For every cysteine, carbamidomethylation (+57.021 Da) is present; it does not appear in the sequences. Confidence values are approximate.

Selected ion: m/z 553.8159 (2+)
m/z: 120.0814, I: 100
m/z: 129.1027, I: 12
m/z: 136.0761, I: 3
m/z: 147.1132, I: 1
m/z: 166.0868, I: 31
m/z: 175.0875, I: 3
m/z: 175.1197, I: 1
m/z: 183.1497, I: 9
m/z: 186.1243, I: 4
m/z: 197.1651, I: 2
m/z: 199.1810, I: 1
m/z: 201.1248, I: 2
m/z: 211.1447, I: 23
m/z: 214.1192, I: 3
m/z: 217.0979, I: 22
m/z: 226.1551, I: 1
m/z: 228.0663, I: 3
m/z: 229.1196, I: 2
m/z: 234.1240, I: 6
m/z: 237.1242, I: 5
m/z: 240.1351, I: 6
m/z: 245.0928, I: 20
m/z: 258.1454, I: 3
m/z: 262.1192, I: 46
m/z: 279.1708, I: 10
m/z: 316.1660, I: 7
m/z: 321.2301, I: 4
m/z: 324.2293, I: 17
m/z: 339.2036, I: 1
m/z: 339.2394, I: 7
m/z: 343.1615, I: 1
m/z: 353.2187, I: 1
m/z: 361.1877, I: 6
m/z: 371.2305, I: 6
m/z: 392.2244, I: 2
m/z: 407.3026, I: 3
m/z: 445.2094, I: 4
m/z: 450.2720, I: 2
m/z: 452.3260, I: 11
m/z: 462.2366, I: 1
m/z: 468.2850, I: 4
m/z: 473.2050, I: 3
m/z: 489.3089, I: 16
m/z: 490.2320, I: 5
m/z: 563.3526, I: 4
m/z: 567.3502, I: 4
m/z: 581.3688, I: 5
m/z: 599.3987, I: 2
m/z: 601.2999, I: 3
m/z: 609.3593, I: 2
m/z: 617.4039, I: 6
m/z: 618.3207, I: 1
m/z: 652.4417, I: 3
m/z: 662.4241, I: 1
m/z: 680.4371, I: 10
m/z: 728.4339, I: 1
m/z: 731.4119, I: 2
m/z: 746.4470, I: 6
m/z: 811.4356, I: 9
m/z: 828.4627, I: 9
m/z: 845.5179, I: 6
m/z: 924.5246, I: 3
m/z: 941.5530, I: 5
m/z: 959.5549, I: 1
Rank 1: FNVEKPLIF, 99%
Precursor mass error: +0.1 ppm | Matched intensity: 77% | Bond coverage: 7 of 8 | Protein: Proline dehydrogenase 1, mitochondrial (PRODH, O43272) | Residues: 401-409 | Neutral mass: 1105.617 Da
Fragment matches:
m/z: 120.0814, I: 100, ann: Imm-F
m/z: 129.1027, I: 12, ann: ?
m/z: 136.0761, I: 3, ann: ?
m/z: 147.1132, I: 1, ann: ?
m/z: 166.0868, I: 31, ann: y1
m/z: 175.0875, I: 3, ann: ?
m/z: 175.1197, I: 1, ann: ?
m/z: 183.1497, I: 9, ann: internal PL-CO
m/z: 186.1243, I: 4, ann: internal NV-CO
m/z: 197.1651, I: 2, ann: ?
m/z: 199.1810, I: 1, ann: ?
m/z: 201.1248, I: 2, ann: internal VE-CO
m/z: 211.1447, I: 23, ann: internal PL
m/z: 214.1192, I: 3, ann: internal NV
m/z: 217.0979, I: 22, ann: ?
m/z: 226.1551, I: 1, ann: internal KP
m/z: 228.0663, I: 3, ann: ?
m/z: 229.1196, I: 2, ann: internal VE
m/z: 234.1240, I: 6, ann: a2
m/z: 237.1242, I: 5, ann: ?
m/z: 240.1351, I: 6, ann: internal EK-H2O
m/z: 245.0928, I: 20, ann: b2-NH3
m/z: 258.1454, I: 3, ann: internal EK
m/z: 262.1192, I: 46, ann: b2
m/z: 279.1708, I: 10, ann: y2
m/z: 316.1660, I: 7, ann: ?
m/z: 321.2301, I: 4, ann: ?
m/z: 324.2293, I: 17, ann: internal PLI
m/z: 339.2036, I: 1, ann: ?
m/z: 339.2394, I: 7, ann: internal KPL
m/z: 343.1615, I: 1, ann: internal NVE
m/z: 353.2187, I: 1, ann: ?
m/z: 361.1877, I: 6, ann: b3
m/z: 371.2305, I: 6, ann: ?
m/z: 392.2244, I: 2, ann: ?
m/z: 407.3026, I: 3, ann: ?
m/z: 445.2094, I: 4, ann: ?
m/z: 450.2720, I: 2, ann: ?
m/z: 452.3260, I: 11, ann: internal KPLI
m/z: 462.2366, I: 1, ann: a4
m/z: 468.2850, I: 4, ann: internal EKPL
m/z: 473.2050, I: 3, ann: b4-NH3
m/z: 489.3089, I: 16, ann: y4
m/z: 490.2320, I: 5, ann: b4
m/z: 563.3526, I: 4, ann: ?
m/z: 567.3502, I: 4, ann: ?
m/z: 581.3688, I: 5, ann: ?
m/z: 599.3987, I: 2, ann: ?
m/z: 601.2999, I: 3, ann: b5-NH3
m/z: 609.3593, I: 2, ann: ?
m/z: 617.4039, I: 6, ann: y5
m/z: 618.3207, I: 1, ann: b5
m/z: 652.4417, I: 3, ann: ?
m/z: 662.4241, I: 1, ann: ?
m/z: 680.4371, I: 10, ann: ?
m/z: 728.4339, I: 1, ann: y6-H2O
m/z: 731.4119, I: 2, ann: ?
m/z: 746.4470, I: 6, ann: y6
m/z: 811.4356, I: 9, ann: b7-NH3
m/z: 828.4627, I: 9, ann: b7
m/z: 845.5179, I: 6, ann: y7
m/z: 924.5246, I: 3, ann: b8-NH3
m/z: 941.5530, I: 5, ann: b8
m/z: 959.5549, I: 1, ann: y8

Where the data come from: The specimen is from Homo sapiens. Fragmentation = HCD.